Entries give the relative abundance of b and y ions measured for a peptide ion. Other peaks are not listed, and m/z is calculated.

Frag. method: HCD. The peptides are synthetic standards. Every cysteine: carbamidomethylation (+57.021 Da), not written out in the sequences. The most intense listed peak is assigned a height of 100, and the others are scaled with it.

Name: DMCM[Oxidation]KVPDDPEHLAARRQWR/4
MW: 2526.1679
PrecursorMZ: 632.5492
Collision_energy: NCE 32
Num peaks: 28
175.119 7 y1
247.075 5 b2
323.183 1 y4 2+
341.621 1 b5 2+
398.564 14 y9 3+
407.105 7 b3
441.578 1 y10 3+
472.270 3 y7 2+
473.929 100 y11 3+
489.257 1 y3
512.271 15 y12 3+
528.812 5 y8 2+
554.141 2 b4
582.964 32 y14 3+
597.342 10 y9 2+
615.987 8 y15 3+
658.685 2 y16 3+
661.863 4 y10 2+
682.236 1 b5
707.697 2 y17 3+
710.389 24 y11 2+
761.041 3 y18 3+
767.903 5 y12 2+
781.304 6 b6
825.416 2 y13 2+
873.943 15 y14 2+
923.477 2 y15 2+
1108.411 1 b9

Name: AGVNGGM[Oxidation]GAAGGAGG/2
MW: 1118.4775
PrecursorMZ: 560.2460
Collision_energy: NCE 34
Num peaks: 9
129.066 33 b2
133.061 100 y2
204.098 17 y3
228.134 8 b3
261.119 8 y4
318.141 12 y5
389.178 15 y6
731.314 17 b9
916.394 25 b12

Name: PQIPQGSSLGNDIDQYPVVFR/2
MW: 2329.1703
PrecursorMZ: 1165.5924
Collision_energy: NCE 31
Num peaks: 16
175.119 8 y1
226.119 100 b2
322.187 9 y2
339.203 30 b3
617.377 36 y5
780.440 8 y6
908.484 31 b9
908.499 31 y7
996.495 61 y18 2+
1023.526 8 y8
1053.037 9 y19 2+
1136.610 20 y9
1422.686 27 b14
1422.701 27 y12
1766.871 10 y16
1991.982 32 y18

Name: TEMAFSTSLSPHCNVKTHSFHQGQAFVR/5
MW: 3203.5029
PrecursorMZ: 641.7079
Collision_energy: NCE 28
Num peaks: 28
175.119 21 y1
231.098 100 b2
362.138 14 b3
433.175 7 b4
471.749 8 y8 2+
588.799 11 y10 2+
639.316 10 y16 3+
657.329 11 y11 2+
677.373 23 y6
685.003 23 y17 3+
707.852 7 y12 2+
717.354 60 y18 3+
746.364 26 y19 3+
771.900 11 y13 2+
784.059 16 y20 3+
805.432 22 y7
813.070 27 y21 3+
821.434 6 y14 2+
846.752 29 y22 3+
875.763 54 y23 3+
924.786 19 y24 3+
948.465 11 y25 3+
958.471 22 y16 2+
1027.000 9 y17 2+
1075.527 30 y18 2+
1089.559 10 y9
1119.043 13 y19 2+
1176.591 11 y10

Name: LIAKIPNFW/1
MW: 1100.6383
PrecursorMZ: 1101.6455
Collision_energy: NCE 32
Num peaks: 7
227.175 26 b2
298.213 16 b3
352.166 15 y2
426.307 38 b4
539.392 100 b5
563.261 41 y4
897.556 6 b8

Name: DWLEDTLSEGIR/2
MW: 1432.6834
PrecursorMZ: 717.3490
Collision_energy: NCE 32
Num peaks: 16
175.119 8 y1
288.203 1 y2
302.114 100 b2
345.224 14 y3
415.198 12 b3
474.267 7 y4
544.240 3 b4
561.299 27 y5
566.796 1 y10 2+
659.267 1 b5
674.383 18 y6
760.315 2 b6
775.431 34 y7
890.458 59 y8
1019.500 85 y9
1132.584 54 y10